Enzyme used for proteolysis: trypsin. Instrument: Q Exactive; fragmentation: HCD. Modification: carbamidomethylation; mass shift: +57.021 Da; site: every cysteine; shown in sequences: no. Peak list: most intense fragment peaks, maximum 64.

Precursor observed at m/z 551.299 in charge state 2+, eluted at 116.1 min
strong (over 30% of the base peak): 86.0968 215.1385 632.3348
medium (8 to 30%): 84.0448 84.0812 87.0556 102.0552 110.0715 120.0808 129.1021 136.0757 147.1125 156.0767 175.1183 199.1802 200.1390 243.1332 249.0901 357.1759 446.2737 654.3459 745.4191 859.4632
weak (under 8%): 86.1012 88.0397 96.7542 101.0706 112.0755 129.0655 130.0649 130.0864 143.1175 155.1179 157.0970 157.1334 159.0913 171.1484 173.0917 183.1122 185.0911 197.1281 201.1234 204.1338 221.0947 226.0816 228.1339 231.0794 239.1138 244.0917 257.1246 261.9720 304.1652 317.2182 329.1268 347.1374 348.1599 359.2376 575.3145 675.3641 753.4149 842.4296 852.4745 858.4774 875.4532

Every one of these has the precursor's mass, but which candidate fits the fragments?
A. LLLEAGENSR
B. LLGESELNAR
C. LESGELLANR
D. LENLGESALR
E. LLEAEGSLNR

The answer is D, LENLGESALR.

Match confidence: very strong
Assigned peaks: 175.1183 is y1 +R; 359.2376 is y3 +AL; 446.2737 is y4 +S; 575.3145 is y5 +E; 632.3348 is y6 +G; 745.4191 is y7 +L; 859.4632 is y8 +N; 243.1332 is b2 +LE; 357.1759 is b3 +N; 842.4296 is y8-NH3; 215.1385 is a2; 200.1390 is internal NL-CO; 226.0816 is internal EN-H2O; 228.1339 is internal NL; 244.0917 is internal EN; 84.0448 is immonium E-H2O; 86.0968 is immonium L/I; 87.0556 is immonium N; 102.0552 is immonium E